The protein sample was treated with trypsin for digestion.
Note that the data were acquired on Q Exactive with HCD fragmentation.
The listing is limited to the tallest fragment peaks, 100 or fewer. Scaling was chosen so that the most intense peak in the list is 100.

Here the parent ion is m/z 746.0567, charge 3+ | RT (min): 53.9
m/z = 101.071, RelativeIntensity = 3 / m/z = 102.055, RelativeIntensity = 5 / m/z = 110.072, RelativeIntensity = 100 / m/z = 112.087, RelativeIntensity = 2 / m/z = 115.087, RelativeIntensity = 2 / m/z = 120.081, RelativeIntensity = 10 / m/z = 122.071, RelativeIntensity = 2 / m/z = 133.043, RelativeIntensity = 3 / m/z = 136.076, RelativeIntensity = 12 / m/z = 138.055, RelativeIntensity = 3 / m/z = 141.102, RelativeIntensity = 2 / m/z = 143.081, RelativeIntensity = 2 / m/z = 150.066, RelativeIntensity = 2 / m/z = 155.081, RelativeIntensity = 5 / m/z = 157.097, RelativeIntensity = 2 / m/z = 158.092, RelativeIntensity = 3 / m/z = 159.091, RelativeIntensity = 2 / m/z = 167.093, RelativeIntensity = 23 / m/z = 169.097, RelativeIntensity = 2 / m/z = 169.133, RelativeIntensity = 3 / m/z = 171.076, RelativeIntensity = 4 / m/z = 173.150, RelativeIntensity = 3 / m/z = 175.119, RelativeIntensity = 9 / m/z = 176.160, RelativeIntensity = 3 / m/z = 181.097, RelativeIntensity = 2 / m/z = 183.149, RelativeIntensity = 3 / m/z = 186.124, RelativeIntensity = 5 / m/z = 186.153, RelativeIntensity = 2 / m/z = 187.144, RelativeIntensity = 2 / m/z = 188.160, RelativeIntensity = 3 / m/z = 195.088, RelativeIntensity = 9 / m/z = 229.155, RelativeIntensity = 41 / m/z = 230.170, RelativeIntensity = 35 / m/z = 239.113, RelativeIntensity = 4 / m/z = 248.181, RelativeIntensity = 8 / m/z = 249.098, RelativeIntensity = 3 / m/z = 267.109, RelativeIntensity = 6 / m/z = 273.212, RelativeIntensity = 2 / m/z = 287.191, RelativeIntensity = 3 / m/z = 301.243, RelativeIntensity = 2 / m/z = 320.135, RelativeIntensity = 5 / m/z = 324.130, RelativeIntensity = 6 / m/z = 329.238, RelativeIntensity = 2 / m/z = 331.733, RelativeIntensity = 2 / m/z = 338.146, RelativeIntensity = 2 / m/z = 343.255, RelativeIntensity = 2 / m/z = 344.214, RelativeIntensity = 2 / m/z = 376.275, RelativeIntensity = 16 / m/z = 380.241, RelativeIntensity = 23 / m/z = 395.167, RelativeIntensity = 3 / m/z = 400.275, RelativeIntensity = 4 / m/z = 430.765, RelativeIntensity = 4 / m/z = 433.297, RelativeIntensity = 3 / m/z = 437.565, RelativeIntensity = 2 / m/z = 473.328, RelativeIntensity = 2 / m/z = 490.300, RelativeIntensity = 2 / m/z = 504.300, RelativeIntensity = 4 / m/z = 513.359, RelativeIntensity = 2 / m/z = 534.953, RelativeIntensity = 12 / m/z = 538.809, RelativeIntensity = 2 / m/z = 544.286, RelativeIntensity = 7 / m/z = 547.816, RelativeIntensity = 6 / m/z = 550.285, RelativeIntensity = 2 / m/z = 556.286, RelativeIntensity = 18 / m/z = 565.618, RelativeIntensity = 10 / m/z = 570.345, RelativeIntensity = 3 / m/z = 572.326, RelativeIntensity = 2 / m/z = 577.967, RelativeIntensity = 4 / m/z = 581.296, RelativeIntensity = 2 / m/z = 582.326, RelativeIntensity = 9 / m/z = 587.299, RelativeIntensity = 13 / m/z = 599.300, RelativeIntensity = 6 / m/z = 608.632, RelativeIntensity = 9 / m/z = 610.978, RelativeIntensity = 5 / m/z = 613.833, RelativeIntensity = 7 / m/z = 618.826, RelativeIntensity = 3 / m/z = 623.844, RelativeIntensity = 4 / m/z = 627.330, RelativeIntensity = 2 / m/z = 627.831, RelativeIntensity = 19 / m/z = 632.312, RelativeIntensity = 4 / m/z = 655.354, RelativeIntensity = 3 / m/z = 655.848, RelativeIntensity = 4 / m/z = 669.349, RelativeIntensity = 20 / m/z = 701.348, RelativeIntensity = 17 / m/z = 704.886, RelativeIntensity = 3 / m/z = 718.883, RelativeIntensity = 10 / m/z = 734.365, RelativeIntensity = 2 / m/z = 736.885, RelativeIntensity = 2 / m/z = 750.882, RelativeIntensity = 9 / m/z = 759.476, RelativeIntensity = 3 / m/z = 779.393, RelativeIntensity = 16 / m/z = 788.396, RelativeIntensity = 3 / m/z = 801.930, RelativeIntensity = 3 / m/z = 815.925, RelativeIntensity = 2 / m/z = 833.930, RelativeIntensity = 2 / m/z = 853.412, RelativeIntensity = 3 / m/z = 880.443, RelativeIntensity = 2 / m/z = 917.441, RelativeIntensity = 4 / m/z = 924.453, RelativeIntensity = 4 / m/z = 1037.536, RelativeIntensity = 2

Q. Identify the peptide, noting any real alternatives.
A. (+229.16)-K(+229.16)GDTFSC(+57.02)M(+15.99)VGHEALPL 99%

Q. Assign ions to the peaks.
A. 110.072 (imm. H), 229.155 (y2), 230.170 (intact tag), 380.241 (b3^2), 627.831 (b7^2), 701.348 (b8^2), 779.393 (b10^2), 120.081 (imm. F), 750.882 (b9^2), 547.816 (b6^2), 324.130 (internal GHE), 102.055 (imm. E), 320.135 (internal HEA-18), 504.300 (b5^2), 430.765 (b4^2), 133.043 (imm. C(cam)), 759.476 (b3), 618.826 (b7-18^2), 395.167 (internal GHEA), 538.809 (b6-18^2), 338.146 (internal HEA)

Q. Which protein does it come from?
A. Immunoglobulin heavy constant alpha 1 (IGHA1, P01876), residues 307 to 322.

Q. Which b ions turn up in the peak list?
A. b3, b4, b5, b6, b7, b8, b9 and b10.

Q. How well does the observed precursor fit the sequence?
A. Compared with the calculated m/z (746.0551), the error amounts to +2.2 ppm.